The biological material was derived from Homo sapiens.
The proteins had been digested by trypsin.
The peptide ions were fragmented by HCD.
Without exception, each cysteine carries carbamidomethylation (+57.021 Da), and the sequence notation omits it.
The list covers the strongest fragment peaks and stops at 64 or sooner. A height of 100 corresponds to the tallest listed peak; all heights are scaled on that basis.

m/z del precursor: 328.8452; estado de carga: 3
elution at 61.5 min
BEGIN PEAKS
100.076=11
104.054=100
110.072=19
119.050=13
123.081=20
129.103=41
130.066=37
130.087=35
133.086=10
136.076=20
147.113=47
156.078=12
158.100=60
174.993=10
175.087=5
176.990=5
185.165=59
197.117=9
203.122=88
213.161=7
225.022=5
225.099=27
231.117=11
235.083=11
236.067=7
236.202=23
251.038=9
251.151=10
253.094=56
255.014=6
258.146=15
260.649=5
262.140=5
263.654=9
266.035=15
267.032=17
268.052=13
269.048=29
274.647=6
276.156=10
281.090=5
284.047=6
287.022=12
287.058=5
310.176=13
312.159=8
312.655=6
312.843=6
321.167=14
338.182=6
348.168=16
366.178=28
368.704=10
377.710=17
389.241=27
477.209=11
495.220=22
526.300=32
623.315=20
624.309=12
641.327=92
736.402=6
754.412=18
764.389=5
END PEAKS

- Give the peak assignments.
  y1	147.113
y2	276.156
y3	389.241
y4	526.300
y4 2+	263.654
y5	641.327
y5 2+	321.167
y6	754.412
y6 2+	377.710
b2	231.117
y1-H2O	129.103
y1-NH3	130.087
y2-H2O	258.146
y5-H2O	623.315
y5-H2O 2+	312.159
y5-NH3 2+	312.655
y6-H2O	736.402
y6-H2O 2+	368.704
a2	203.122
internal-VI-CO	185.165
internal-VI	213.161
internal-N(+0.98)H-CO	225.099
internal-HL	251.151
internal-N(+0.98)H	253.094
internal-IN(+0.98)H	366.178
internal-N(+0.98)HLE	495.220
imm. M	104.054
imm. H	110.072

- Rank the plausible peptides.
  1) MVIN(+0.98)HLEK, probability 99%

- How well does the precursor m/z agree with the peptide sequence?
  Calc. m/z 328.8443, error +2.8 ppm.

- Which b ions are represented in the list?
  b2.

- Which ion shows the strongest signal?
  The peak at m/z 104.054 is imm. M: the immonium ion of methionine.